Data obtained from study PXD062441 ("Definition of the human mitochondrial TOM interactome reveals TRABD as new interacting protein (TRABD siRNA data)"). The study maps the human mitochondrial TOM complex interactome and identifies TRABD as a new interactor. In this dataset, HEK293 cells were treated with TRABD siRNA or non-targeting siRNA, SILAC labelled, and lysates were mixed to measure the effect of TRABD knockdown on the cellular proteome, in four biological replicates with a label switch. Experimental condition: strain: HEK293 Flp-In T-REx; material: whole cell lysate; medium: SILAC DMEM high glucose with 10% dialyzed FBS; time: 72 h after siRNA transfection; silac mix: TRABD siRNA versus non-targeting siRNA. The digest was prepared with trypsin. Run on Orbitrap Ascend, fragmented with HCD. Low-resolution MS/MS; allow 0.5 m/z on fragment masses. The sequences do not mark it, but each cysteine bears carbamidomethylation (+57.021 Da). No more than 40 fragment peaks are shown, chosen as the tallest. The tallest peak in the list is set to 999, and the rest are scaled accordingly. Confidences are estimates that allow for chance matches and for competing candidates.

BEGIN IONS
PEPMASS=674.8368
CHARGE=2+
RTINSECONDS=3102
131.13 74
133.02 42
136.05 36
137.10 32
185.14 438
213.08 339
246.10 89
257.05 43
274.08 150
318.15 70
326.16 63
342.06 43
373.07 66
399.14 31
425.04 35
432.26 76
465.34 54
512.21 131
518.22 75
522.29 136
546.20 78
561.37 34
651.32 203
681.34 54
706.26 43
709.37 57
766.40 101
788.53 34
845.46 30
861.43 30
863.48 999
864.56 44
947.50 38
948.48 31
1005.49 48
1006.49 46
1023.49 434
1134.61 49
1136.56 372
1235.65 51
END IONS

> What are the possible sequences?
LVICPDEGFYK(+8.01), 99%

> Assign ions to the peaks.
ion	m/z
y(2)	318.15
y(3)	465.34
y(4)	522.29
y(5)	651.32
y(6)	766.40
y(7)	863.48
y(7)^2	432.26
y(8)	1023.49
y(8)^2	512.21
y(9)	1136.56
y(10)	1235.65
b(2)	213.08
y(7)-18	845.46
y(8)-18	1005.49
b(6)-17	681.34
a(2)	185.14
imm. Y	136.05
y(7) iso1	864.56

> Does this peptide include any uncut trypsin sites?
No.